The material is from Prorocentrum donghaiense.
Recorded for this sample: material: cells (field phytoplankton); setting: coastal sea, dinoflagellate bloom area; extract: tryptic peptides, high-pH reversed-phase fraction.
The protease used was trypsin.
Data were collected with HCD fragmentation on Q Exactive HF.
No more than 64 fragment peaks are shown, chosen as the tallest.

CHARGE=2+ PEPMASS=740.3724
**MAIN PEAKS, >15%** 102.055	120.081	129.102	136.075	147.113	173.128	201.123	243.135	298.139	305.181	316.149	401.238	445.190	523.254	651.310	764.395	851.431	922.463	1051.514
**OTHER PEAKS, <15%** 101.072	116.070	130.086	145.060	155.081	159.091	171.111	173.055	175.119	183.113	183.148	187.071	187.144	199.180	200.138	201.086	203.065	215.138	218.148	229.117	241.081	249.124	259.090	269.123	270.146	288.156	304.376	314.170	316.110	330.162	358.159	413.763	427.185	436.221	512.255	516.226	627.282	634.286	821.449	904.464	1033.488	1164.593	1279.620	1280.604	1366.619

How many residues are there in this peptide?
Residue count: 14.

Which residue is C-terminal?
K, that is, lysine.

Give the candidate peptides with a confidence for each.
ISDLEASIQSMSAK
Confidence: almost certain

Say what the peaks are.
y1 (147.113), y2 (218.148), y3 (305.181), y4 (436.221), y5 (523.254), y6 (651.310), y7 (764.395), y8 (851.431), y9 (922.463), y10 (1051.514), y11 (1164.593), y12 (1279.620), b2 (201.123), b3 (316.149), y1-18 (129.102), y1-17 (130.086), y2-18 (200.138), y6-17 (634.286), y9-18 (904.464), y10-18 (1033.488), b2-18 (183.113), b3-18 (298.139), a2 (173.128), a3 (288.156), internal-EA (201.086), internal-SD (203.065), internal-LE-28 (215.138), internal-DL (229.117), internal-LE (243.135), internal-LEA (314.170), internal-DLE (358.159), internal-SDLE (445.190), imm(Q) (101.072), imm(E) (102.055)

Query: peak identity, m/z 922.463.
Ion: y9. m/z: 922.463. Corresponds to the last 9 residues (ASIQSMSAK), charge 1+.

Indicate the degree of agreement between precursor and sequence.
With a calculated m/z of 740.3716, the error comes to +1.1 ppm.

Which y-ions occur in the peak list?
y1, y2, y3, y4, y5, y6, y7, y8, y9, y10, y11 and y12.